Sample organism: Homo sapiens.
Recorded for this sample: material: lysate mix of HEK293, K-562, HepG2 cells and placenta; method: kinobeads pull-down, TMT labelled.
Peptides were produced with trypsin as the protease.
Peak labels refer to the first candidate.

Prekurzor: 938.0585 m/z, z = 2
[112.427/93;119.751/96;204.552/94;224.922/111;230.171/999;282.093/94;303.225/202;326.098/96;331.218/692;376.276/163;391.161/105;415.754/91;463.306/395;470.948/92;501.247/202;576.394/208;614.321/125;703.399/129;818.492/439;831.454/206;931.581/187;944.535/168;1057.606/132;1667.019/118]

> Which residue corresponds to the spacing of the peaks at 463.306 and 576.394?
Gap 113.088: leucine or isoleucine (L/I), residue mass 113.084.

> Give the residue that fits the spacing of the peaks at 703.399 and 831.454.
gap=128.055; residue=glutamine (Q); residue mass=128.059

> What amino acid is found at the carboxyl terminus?
Lysine, written K.

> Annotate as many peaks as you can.
230.171 tag ion
303.225 a1
331.218 b1
376.276 y1
463.306 y2
501.247 internal-PFQQ
576.394 y3
703.399 b4
818.492 y5
831.454 b5
931.581 y6
944.535 b6
1057.606 b7

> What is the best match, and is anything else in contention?
(tmt)-TPFQQIINQISK(tmt) - firm

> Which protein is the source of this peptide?
Dual specificity protein kinase TTK (TTK, P33981), residues 732 to 743.

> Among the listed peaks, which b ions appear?
b1, b4, b5, b6 and b7.